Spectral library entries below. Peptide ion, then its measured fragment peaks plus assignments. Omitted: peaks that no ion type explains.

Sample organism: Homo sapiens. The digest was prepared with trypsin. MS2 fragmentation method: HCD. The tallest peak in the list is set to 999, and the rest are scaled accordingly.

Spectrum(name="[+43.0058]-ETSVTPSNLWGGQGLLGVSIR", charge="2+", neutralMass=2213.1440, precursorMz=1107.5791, msms=[(1754.953, 451, "y17"), (1653.907, 999, "y16"), (1636.889, 69, "y16-NH3"), (1556.848, 46, "y15"), (1469.817, 66, "y14"), (1355.778, 114, "y13"), (1242.693, 539, "y12"), (1056.614, 658, "y11"), (999.595, 154, "y10"), (972.461, 158, "b9"), (877.979, 192, "y17++"), (869.464, 45, "y17-NH3++"), (827.455, 372, "y16++"), (818.944, 62, "y16-NH3++"), (814.512, 208, "y8"), (644.407, 203, "y6"), (598.296, 87, "internal PSNLW"), (561.250, 330, "b5"), (543.239, 91, "b5-H2O"), (531.324, 407, "y5"), (474.302, 69, "y4"), (460.203, 174, "b4"), (442.192, 531, "b4-H2O"), (412.218, 144, "internal PSNL"), (389.202, 104, "internal TSVT"), (375.234, 627, "y3"), (361.135, 139, "b3"), (343.124, 517, "b3-H2O"), (299.134, 63, "internal PSN"), (288.202, 63, "y2"), (288.154, 92, "internal TSV"), (274.102, 77, "b2"), (270.144, 57, "internal TSV-H2O"), (201.123, 67, "internal VT")])
Confidence: near certain, 99%

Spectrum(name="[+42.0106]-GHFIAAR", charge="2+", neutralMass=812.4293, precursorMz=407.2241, msms=[(577.348, 999, "y5"), (497.256, 20, "b4"), (430.280, 541, "y4"), (398.217, 93, "p-H2O++"), (384.167, 153, "b3"), (357.708, 225, "y6++"), (356.172, 33, "a3"), (317.194, 204, "y3"), (300.169, 32, "y3-NH3"), (285.134, 36, "internal HF"), (261.159, 23, "internal FI"), (257.140, 30, "internal HF-CO"), (246.157, 33, "y2"), (237.099, 600, "b2"), (233.166, 42, "internal FI-CO"), (229.131, 27, "y2-NH3"), (219.088, 23, "b2-H2O"), (209.104, 174, "a2"), (175.120, 224, "y1"), (158.094, 72, "y1-NH3"), (120.081, 84, "imm(F)"), (110.072, 746, "imm(H)")])
Confidence: near certain, 99%

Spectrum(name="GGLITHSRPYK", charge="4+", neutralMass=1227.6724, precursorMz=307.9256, msms=[(888.466, 28, "y7"), (787.422, 107, "y6"), (650.363, 395, "y5"), (633.339, 25, "y5-NH3"), (632.352, 41, "y5-H2O"), (563.331, 33, "y4"), (504.259, 11, "internal SRPY"), (501.281, 377, "y8++"), (492.275, 51, "y8-H2O++"), (482.248, 18, "internal THSR"), (444.738, 999, "y7++"), (435.733, 168, "y7-H2O++"), (407.228, 55, "y3"), (394.214, 609, "y6++"), (391.223, 17, "y10+++"), (385.209, 147, "y6-H2O++"), (372.218, 33, "y9+++"), (352.198, 25, "internal ITH"), (334.523, 323, "y8+++"), (325.686, 82, "y5++"), (296.828, 72, "y7+++"), (279.414, 41, "y9++++"), (263.145, 52, "y6+++"), (239.114, 150, "internal TH"), (227.175, 30, "internal LI"), (221.103, 21, "internal TH-H2O"), (215.139, 47, "internal IT"), (211.119, 19, "internal TH-CO"), (199.181, 209, "internal LI-CO"), (187.144, 96, "internal IT-CO"), (171.113, 78, "internal GL"), (147.113, 43, "y1"), (143.118, 576, "internal GL-CO"), (130.086, 47, "y1-NH3"), (129.103, 65, "y1-H2O"), (115.051, 128, "b2"), (110.072, 156, "imm(H)")])
Confidence: near certain, 99%

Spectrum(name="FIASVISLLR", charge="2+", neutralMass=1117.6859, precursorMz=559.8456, msms=[(971.626, 35, "y9"), (858.537, 999, "y8"), (840.535, 30, "y8-H2O"), (787.500, 306, "y7"), (700.468, 93, "y6"), (601.401, 191, "y5"), (500.289, 17, "b5-H2O"), (488.318, 80, "y4"), (419.226, 20, "b4"), (401.217, 31, "b4-H2O"), (332.196, 45, "b3"), (288.203, 18, "y2"), (261.159, 202, "b2"), (233.164, 562, "a2"), (201.122, 12, "internal IS"), (175.119, 33, "y1"), (120.080, 348, "imm(F)")])
Confidence: very likely, 90%

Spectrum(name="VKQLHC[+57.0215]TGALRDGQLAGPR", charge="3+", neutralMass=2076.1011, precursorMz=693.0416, msms=[(989.515, 30, "y18++"), (925.476, 880, "y17++"), (916.965, 184, "y17-NH3++"), (916.469, 45, "y17-H2O++"), (903.477, 28, "b17++"), (874.962, 25, "b16++"), (861.447, 732, "y16++"), (813.420, 53, "y8"), (804.903, 999, "y15++"), (796.391, 67, "y8-NH3"), (736.375, 525, "y14++"), (698.394, 127, "y7"), (687.369, 209, "p-NH3+++"), (687.038, 68, "p-H2O+++"), (660.018, 473, "y18+++"), (656.359, 174, "y13++"), (617.318, 182, "y17+++"), (605.837, 82, "y12++"), (574.635, 36, "y16+++"), (469.313, 98, "b4"), (441.320, 25, "a4"), (400.231, 36, "y4"), (379.205, 25, "internal QLH"), (370.245, 38, "internal KQL"), (356.229, 300, "b3"), (338.218, 64, "b3-H2O"), (329.192, 31, "y3"), (312.166, 62, "y3-NH3"), (255.145, 61, "y2-NH3"), (251.150, 30, "internal LH"), (242.150, 43, "internal QL"), (228.170, 363, "b2"), (214.155, 45, "internal QL-CO"), (211.144, 31, "b2-NH3"), (210.160, 29, "b2-H2O"), (175.119, 36, "y1"), (110.072, 83, "imm(H)")])
Confidence: near certain, 99%